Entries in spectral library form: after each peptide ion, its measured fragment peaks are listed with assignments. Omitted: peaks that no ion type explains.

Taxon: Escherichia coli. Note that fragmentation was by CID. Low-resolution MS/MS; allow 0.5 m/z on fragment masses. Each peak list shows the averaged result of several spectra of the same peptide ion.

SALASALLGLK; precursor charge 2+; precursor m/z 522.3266
158.9 (6%) [b2]
272.2 (20%) [b3 or y5++]
343.0 (21%) [b4]
430.1 (28%) [b5 or y4]
434.4 (32%) [y9-H2O++]
443.5 (49%) [y9++]
483.1 (11%) [b6-H2O]
513.4 (29%) [p-H2O++]
543.3 (21%) [y5]
614.3 (39%) [y6]
701.5 (100%) [y7]
702.5 (30%) [y7 isotope]
727.3 (20%) [b8]
772.3 (79%) [y8]
879.5 (6%) [b10-H2O]
885.5 (37%) [y9]
886.6 (22%) [y9 isotope]
Match confidence: confident

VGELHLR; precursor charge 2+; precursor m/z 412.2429
157.1 (9%) [b2]
175.2 (10%) [y1]
286.1 (13%) [b3]
288.3 (24%) [y2]
325.4 (40%) [b6++ or y5-H2O++]
334.3 (17%) [y5++]
362.9 (100%) [y6++]
399.2 (9%) [b4]
400.2 (2%) [b4 isotope]
403.3 (28%) [p-H2O++]
425.3 (57%) [y3]
426.3 (8%) [y3 isotope]
508.3 (4%) [a5]
536.3 (16%) [b5]
537.3 (3%) [b5 isotope]
538.4 (41%) [y4]
539.4 (8%) [y4 isotope]
649.4 (13%) [b6]
667.4 (20%) [y5]
668.5 (5%) [y5 isotope]
724.4 (28%) [y6]
725.5 (7%) [y6 isotope]
Match confidence: confident

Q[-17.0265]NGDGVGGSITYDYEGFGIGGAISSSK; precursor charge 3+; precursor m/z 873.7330
321.2 (9%) [y3]
408.3 (9%) [y4]
455.2 (8%) [b5]
521.3 (4%) [y5]
611.2 (6%) [b7]
649.4 (13%) [y7]
668.3 (6%) [b8]
706.4 (28%) [y8]
707.4 (7%) [y8 isotope]
737.4 (4%) [b9-H2O]
819.4 (6%) [y9]
826.0 (9%) [y16++]
933.2 (10%) [y18++]
957.5 (9%) [b19++]
969.5 (6%) [b11]
976.6 (11%) [y19++]
1005.1 (20%) [y20++]
1024.7 (9%) [y21-H2O++]
1033.7 (100%) [y21++]
1080.6 (6%) [y12]
1106.7 (14%) [b23++]
1111.7 (5%) [y23++]
1132.5 (5%) [b12]
1141.2 (11%) [b24-H2O++]
1149.9 (25%) [b24++]
Match confidence: confident